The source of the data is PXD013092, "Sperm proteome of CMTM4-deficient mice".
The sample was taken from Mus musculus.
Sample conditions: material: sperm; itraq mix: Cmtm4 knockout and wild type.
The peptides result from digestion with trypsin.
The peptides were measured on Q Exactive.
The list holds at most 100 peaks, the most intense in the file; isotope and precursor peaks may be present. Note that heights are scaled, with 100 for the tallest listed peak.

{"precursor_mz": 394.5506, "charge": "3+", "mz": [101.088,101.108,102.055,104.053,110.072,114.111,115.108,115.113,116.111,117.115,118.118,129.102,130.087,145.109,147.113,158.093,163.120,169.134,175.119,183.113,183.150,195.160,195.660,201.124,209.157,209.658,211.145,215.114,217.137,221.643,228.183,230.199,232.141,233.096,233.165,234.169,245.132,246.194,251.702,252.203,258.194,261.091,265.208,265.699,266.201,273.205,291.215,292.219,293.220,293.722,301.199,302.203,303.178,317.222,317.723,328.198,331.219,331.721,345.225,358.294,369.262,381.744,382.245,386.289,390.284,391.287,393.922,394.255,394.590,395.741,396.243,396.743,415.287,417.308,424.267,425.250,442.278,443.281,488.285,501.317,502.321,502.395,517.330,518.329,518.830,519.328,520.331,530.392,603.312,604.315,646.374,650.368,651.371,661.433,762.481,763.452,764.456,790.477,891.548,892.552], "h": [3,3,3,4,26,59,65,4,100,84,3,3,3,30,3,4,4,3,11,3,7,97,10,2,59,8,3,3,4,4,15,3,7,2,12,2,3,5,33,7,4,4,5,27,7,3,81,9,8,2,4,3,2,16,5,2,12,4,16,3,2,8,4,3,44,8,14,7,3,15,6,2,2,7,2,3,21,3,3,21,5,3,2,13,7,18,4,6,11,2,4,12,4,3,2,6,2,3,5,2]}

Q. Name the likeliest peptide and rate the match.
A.
* [iTRAQ4plex]-LTEDHPLGR: 0.99

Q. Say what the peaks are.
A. y1 at 175.119 | y2 at 232.141 | y3 at 345.225 | y4 at 442.278 | y4(2+) at 221.643 | b1 at 258.194 | b3 at 488.285 | b4 at 603.312 | y1-NH3 at 158.093 | y2-NH3 at 215.114 | y3-NH3 at 328.198 | y4-H2O at 424.267 | y4-NH3 at 425.250 | a1 at 230.199 | E immonium at 102.055 | H immonium at 110.072 | tag ion at 145.109 | tag reporter at 114.111 | tag reporter at 115.108 | tag reporter at 115.113 | tag reporter at 116.111 | tag reporter at 117.115 | tag reporter iso1 at 118.118 | y4 iso1 at 443.281 | b4 iso1 at 604.315

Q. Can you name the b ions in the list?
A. b1, b3 and b4.

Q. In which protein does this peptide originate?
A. Coiled-coil domain-containing protein 27 (Ccdc27, Q3V036), residues 123 to 131.